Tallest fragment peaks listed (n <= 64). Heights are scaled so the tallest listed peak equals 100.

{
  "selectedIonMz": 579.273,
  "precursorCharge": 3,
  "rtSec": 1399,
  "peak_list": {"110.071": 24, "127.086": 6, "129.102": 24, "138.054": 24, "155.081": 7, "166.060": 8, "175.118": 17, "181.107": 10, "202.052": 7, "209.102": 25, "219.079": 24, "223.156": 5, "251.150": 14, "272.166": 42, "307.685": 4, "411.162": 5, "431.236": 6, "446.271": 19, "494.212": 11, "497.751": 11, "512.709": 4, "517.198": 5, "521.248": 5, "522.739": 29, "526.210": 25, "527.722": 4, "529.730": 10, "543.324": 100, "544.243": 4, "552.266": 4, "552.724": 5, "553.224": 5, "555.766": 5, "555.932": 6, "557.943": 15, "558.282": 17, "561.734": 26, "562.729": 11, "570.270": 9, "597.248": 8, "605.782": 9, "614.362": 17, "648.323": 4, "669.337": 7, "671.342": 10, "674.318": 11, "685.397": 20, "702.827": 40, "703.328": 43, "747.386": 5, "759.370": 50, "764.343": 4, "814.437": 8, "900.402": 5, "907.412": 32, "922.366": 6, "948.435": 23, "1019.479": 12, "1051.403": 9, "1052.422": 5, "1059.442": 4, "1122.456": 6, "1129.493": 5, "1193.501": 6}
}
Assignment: AM(+15.99)IGHTDSAEAAPGTIR, carrying a sodium ion in place of a proton (+21.982 Da) at an undetermined site - 0.90
Source protein: Nucleoside diphosphate kinase, mitochondrial (NME4, O00746); Precursor neutral mass: 1734.797 Da
Matched peaks: y1 (175.12), y4 (446.27), y5 (543.32), y5^2+ (272.17), y6 (614.36), y6^2+ (307.69), y7 (685.40), y8 (814.44), y12^2+ (605.78), y13^2+ (674.32), y14^2+ (702.83), y15^2+ (759.37), b2 (219.08), b9 (922.37), b10 (1051.40), b10^2+ (526.21), b11 (1122.46), b11^2+ (561.73), b12 (1193.50), b12^2+ (597.25), b2-CH4SO (155.08), b10-H2O^2+ (517.20), b11-H2O^2+ (552.72), b12-CH4SO (1129.49), precursor-CH4SO^3+ (557.94), immonium H (110.07), b11-H2O^2+ iso1 (553.22), precursor-CH4SO^3+ iso1 (558.28), y14^2+ iso1 (703.33)

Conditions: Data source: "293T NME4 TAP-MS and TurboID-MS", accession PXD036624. Species sampled: Homo sapiens. Recorded for this sample: strain: HEK293T; material: cells; treatment: bait: NME4. The proteins were cleaved with trypsin. Acquisition: HCD on Q Exactive HF.